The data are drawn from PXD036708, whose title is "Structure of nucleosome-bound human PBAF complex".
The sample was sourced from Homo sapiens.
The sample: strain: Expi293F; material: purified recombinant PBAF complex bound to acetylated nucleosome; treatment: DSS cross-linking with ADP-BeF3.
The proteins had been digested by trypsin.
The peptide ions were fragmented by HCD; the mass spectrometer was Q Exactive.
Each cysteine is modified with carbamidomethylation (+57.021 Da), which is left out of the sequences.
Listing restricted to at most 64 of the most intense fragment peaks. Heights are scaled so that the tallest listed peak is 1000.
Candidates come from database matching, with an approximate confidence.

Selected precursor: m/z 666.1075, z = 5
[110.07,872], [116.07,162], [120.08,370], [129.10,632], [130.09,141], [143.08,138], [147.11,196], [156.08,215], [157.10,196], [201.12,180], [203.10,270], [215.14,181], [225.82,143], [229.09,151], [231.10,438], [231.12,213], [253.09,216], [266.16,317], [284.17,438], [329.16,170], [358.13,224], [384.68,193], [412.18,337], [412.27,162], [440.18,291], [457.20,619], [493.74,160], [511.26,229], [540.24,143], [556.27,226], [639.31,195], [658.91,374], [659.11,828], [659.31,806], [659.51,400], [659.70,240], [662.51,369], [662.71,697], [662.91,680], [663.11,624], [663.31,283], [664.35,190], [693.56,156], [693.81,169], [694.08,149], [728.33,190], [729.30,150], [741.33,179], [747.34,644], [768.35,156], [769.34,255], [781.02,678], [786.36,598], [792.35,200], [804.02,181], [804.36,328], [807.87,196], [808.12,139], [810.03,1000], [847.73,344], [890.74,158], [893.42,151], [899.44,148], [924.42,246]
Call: VGGNEVTELSTGSSGHDSSLFEDKNDHDKHK
Confidence: confident
Mods: none; Chemical formula: C137H212N42O55; Calculated monoisotopic mass: 3325.5083 Da; Backbone bonds with an ion: 15 of 30; Protein's organism: Homo sapiens; Measured neutral mass: 3325.501 Da; Order taken from the database: V1-G2, G3-E5, S13-D23, N25-D26, H27-D28
Identified fragments: 810.03: y22^3+, 110.07: H immonium, 662.71: precursor-17^5+, 662.91: precursor-17^5+ isotope, 781.02: y21^3+, 747.34: y20^3+, 129.10: a2, 663.11: precursor-17^5+ 2nd isotope, 457.20: b5, 786.36: b8, 231.10: internal-TE, 284.17: y2, 120.08: F immonium, 662.51: precursor-18^5+, 847.73: y23^3+, 266.16: y2-18, 440.18: b5-17, 663.31: precursor-17^5+ 3rd isotope, 203.10: internal-TE-28, 769.34: b8-17, 924.42: y25^3+, 511.26: y8^2+, 556.27: b6, 358.13: internal-GGNE, 253.09: internal-HD, 157.10: b2, 147.11: y1, 639.31: b7-18, 728.33: y19^3+, 664.35: y5, 201.12: internal-VT, 412.27: y3, 890.74: y24^3+, 768.35: b8-18, 229.09: internal-GGN, 893.42: y7, 899.44: b9, 130.09: y1-17